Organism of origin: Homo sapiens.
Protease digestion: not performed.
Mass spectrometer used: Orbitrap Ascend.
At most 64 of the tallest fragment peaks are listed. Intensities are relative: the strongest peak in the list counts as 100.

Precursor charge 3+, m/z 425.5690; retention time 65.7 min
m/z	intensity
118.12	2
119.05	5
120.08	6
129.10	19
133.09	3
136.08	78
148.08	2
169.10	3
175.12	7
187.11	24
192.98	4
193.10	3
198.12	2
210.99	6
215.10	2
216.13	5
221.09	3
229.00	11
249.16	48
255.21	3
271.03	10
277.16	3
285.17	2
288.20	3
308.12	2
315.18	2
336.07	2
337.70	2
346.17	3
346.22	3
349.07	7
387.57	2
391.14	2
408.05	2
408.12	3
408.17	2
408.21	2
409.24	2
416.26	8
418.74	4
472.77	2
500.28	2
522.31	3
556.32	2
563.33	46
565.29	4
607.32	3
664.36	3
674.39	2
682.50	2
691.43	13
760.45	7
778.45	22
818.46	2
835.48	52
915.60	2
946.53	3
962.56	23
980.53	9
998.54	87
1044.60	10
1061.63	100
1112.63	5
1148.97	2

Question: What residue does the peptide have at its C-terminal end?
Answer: Arginine, i.e. R.

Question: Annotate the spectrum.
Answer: [(120.08, "Imm-F"), (136.08, "Imm-Y"), (175.12, "y(1)"), (193.10, "YG-CO internal"), (198.12, "SK-H2O internal"), (216.13, "SK internal"), (221.09, "YG internal"), (249.16, "a(2)"), (277.16, "b(2)"), (288.20, "y(2)"), (308.12, "YGS internal"), (337.70, "y(5)-NH3++"), (346.22, "y(5)++"), (409.24, "y(7)-H2O++"), (416.26, "y(3)"), (556.32, "y(9)++"), (563.33, "y(4)"), (674.39, "y(5)-NH3"), (691.43, "y(5)"), (760.45, "y(6)-H2O"), (778.45, "y(6)"), (818.46, "y(7)-NH3"), (835.48, "y(7)"), (980.53, "y(8)-H2O"), (998.54, "y(8)")]

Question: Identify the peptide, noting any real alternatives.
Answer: YIYGSKFQLR 99%